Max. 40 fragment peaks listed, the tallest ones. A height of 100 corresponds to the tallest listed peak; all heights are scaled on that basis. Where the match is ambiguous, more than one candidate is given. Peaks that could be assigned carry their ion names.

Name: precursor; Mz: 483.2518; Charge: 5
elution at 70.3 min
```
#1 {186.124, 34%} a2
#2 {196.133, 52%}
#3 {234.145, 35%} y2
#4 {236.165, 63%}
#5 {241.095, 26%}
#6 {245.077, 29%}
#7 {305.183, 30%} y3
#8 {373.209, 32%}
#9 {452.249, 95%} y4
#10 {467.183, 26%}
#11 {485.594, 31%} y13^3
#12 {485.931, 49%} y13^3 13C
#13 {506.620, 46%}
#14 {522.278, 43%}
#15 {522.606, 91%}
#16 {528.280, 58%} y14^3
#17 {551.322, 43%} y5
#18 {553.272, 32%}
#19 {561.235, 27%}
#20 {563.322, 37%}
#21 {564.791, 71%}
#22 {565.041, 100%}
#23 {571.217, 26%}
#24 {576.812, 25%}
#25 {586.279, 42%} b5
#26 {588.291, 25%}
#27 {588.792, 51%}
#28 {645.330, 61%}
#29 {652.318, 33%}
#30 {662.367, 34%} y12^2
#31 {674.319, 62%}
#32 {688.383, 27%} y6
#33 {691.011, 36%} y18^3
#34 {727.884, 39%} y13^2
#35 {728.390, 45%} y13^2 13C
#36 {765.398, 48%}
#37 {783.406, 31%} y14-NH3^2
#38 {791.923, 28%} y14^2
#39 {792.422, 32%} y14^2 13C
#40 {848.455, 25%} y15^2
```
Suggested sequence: [Carbamyl]-IGKDEMLQMIRHGATHVFASK
Confidence: 0.99
Chemical formula: C104H170N32O30S2 | Calculated mass: 2411.2202 Da | Precursor mass error: +1.0 ppm | Protein match: SWI/SNF-related matrix-associated actin-dependent regulator of chromatin subfamily A member 5 (SMARCA5, O60264) | Residues: 645-665 | Species: Homo sapiens | Precursor neutral mass: 2411.223 Da

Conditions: Taxon: Homo sapiens. The sample: strain: U2OS; treatment: hydroxyurea; time: 24 h; extract: His10-SUMO-2 conjugate purification (denaturing). Protein cleavage by trypsin. Fragmentation | HCD.